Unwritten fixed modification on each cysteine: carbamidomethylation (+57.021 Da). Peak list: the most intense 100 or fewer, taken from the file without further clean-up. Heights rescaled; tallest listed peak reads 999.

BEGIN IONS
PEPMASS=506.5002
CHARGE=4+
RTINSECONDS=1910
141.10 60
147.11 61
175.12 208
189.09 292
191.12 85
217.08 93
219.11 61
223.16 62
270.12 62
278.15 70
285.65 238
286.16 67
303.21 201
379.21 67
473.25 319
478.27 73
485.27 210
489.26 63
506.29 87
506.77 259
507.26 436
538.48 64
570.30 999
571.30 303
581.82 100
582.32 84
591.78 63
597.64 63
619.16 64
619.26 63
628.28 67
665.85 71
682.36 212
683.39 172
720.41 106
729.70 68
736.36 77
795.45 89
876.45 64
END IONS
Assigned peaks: 175.12 y(1), 473.25 y(4), 570.30 y(5), 285.65 y(5) 2+, 683.39 y(6), 581.82 y(11) 2+, 217.08 b(2), 189.09 a(2), 286.16 y(5) 2+ isotope, 571.30 y(5) isotope, 582.32 y(11) 2+ isotope
Best match: SECK[GG]NQGATIHLPPSNR (fairly high, 90%)
Elemental formula: C82H135N29O29S
Precursor mass error: +0.8 ppm
Explained intensity: 50%
Cleavages seen: 6 of 16
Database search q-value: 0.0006
Neutral mass: 2021.972 Da
Order taken from the database: S1-E2, C3-Q6, G7-H11, P14-N16

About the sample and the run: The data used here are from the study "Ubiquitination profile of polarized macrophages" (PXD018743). Sampled organism(s): Mus musculus. Recorded for this sample: material: macrophages; treatment: interleukin-4; extract: K-ε-GG ubiquitin remnant peptide enrichment. The proteins had been digested by trypsin. Fragmentation: HCD; instrument: Q Exactive.